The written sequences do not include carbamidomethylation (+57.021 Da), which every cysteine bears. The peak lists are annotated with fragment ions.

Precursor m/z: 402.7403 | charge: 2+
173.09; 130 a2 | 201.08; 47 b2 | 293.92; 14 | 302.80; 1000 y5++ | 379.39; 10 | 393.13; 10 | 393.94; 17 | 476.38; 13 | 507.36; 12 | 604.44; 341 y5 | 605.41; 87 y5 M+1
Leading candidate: SIPGFRK
Estimated confidence: good
Not ruled out: nothing close
PTMs: none
Formula: C37H61N11O9
Theoretical neutral mass: 803.4654 Da
Matched intensity: 95%
Backbone bonds with an ion: 1 of 6
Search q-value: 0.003
Protein: Trigger factor (tig, P80698)
Residues the ladder does not order: S1-I2, P3-K7

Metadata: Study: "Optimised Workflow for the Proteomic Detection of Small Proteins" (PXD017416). Derived from Bacillus subtilis subsp. subtilis str. 168. Sample details: strain: 168 trp+; material: cells (intracellular proteins); extract: Lys-C digest; method: LTQ Orbitrap Elite, CID. Dissociation method: CID. The fragment scans are low resolution (about ±0.5 m/z).